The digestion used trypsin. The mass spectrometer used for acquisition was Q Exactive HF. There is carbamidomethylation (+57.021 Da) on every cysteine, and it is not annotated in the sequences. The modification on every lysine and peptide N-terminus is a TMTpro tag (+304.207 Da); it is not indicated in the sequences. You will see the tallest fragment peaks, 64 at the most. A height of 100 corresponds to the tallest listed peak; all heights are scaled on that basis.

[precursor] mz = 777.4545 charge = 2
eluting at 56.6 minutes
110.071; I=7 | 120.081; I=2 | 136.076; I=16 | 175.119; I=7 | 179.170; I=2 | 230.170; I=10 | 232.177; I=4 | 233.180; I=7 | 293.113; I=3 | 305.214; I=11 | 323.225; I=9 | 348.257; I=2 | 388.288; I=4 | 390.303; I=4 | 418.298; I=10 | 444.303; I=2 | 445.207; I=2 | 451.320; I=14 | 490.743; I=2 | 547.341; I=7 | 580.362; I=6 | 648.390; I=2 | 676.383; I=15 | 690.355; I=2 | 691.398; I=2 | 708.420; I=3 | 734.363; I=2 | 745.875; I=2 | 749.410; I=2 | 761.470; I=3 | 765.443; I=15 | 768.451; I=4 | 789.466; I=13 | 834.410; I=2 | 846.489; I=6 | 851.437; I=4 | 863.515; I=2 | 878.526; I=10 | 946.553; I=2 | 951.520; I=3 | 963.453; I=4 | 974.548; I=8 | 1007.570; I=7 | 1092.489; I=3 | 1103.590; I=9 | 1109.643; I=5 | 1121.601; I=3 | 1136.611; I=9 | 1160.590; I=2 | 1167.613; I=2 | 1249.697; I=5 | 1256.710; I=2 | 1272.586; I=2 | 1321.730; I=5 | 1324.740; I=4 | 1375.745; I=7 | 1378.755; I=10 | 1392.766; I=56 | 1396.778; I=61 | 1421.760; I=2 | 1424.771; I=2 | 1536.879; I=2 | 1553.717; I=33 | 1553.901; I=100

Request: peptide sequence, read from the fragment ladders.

Precursor m/z = 777.4545, charge = 2+, neutral mass = 1552.894 Da.

y series from the C-terminal end, starting value H2O + H+ (19.018):
y1 451.320: +432.302 = K(+304.21)
y2 580.362: +129.042 = E
y3 708.420: +128.058 = Q
y4 765.443: +57.023 = G
y5 878.526: +113.083 = L/I
y6 1007.570: +129.044 = E
y7 1136.611: +129.041 = E
Gap from the last y ion to MH+: 417.29 = L/I with the terminal +304.21

b series read N-terminus first; origin at a proton (1.007):
b1 418.298: +417.291 = L/I with the terminal +304.21
b2 547.341: +129.043 = E
b3 676.383: +129.042 = E
b4 789.466: +113.083 = L/I
b5 846.489: +57.023 = G
b6 974.548: +128.059 = Q
b7 1103.590: +129.042 = E
The gap from the last b ion to the whole peptide (MH+, less water) is 432.30, which corresponds to K(+304.21)

The matched peptide is LEELGQEK, calculated mass 1552.896 Da. Telling L from I takes more than these masses.

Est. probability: 0.99
Fragment annotation: 305.214 (intact tag), 390.303 (a1), 418.298 (b1), 451.320 (y1), 547.341 (b2), 580.362 (y2), 648.390 (a3), 676.383 (b3), 691.398 (y3-NH3), 708.420 (y3), 761.470 (a4), 765.443 (y4), 768.451 (p-H2O++), 789.466 (b4), 846.489 (b5), 878.526 (y5), 946.553 (a6), 974.548 (b6), 1007.570 (y6), 1103.590 (b7), 1136.611 (y7), 1553.901 (p)